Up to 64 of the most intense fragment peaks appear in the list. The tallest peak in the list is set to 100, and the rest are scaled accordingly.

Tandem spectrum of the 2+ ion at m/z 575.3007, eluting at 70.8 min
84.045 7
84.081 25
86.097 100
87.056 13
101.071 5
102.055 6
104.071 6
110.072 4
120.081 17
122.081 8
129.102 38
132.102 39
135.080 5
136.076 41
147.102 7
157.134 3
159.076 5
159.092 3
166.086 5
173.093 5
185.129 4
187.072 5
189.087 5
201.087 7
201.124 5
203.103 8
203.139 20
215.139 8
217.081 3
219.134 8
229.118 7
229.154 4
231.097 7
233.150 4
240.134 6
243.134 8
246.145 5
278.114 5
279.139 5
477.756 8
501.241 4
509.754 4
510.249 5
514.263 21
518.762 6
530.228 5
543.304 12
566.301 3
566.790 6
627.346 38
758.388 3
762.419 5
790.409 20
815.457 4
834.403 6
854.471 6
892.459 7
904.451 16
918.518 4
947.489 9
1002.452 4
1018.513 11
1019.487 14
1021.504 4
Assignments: y1 +L (132.102), y2 +M[Oxidation] (279.139), y7 (892.459), y8 +E (1021.504), b6 (758.388), b8 +IM[Oxidation] (1018.513), b8^2+ (509.754), y2-CH4SO (215.139), b2-H2O (240.134), b8-NH3^2+ (501.241), precursor-CH4SO^2+ (543.304), precursor-H2O^2+ (566.301), precursor-NH3^2+ (566.790), imm(E-H2O) (84.045), imm(K-NH3) (84.081), imm(L/I) (86.097), imm(E) (102.055), imm(W) (159.092)
Interpretation: KEGEWKIM[Oxidation]L
How sure: more likely than not, 75%
Not ruled out: KEEM[Oxidation]KKNNI - less likely, 15%
The fragments do not clearly separate these candidates.
Measured neutral mass: 1148.587 Da

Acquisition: Origin (species): Homo sapiens. The study asks how the aminopeptidase ERAP2 shapes the peptide repertoire presented by HLA-B*40:02, an MHC class I allele linked to ankylosing spondylitis. HLA-B*40:02-bound peptides from wild-type and CRISPR ERAP2-knockout C1R-B*40:02 transfectant cells were compared by label-free quantitative LC-MS/MS, with three independent preparations per cell line. Sample details: strain: HMy2.C1R transfected with HLA-B*40:02; material: B lymphoblastoid cells; extract: HLA class I-bound peptides (W6/32 immunoaffinity, acid elution). Data were acquired on peptides that had not been treated with a protease. How were the spectra acquired? On Q Exactive, using HCD.